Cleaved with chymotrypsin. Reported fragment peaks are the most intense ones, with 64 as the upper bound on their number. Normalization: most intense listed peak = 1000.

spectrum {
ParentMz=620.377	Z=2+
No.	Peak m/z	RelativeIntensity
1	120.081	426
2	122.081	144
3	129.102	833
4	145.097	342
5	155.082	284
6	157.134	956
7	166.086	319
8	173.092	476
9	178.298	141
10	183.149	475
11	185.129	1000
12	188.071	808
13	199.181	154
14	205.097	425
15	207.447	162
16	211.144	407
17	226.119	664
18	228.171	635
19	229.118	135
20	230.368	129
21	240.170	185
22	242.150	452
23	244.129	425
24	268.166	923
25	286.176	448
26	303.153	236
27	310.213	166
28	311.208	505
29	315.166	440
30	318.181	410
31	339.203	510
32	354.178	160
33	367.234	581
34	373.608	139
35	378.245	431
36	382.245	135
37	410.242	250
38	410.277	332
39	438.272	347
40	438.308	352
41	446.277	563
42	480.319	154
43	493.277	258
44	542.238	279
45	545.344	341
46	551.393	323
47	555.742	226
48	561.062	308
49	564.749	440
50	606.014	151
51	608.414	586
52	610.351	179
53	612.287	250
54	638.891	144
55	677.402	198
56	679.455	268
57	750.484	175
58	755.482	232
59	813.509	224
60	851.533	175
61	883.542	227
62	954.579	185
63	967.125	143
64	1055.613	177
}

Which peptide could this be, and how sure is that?
IATAAGPIVKIW (prob. 99%)

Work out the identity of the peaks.
a2 (157.13); b2 (185.13); y1 (205.10); internal-AGP (226.12); internal-ATA (244.13); b3-18 (268.17); b3 (286.18); internal-PIV (310.21); internal-ATAA (315.17); y2 (318.18); b4-18 (339.20); internal-GPIV (367.23); y6^2 (378.25); b5-18 (410.24); internal-PIVK (438.31); y3 (446.28); y4 (545.34); internal-PIVKI (551.39); b8-18 (677.40); y6 (755.48); y8 (883.54); y9 (954.58)

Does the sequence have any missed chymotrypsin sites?
No.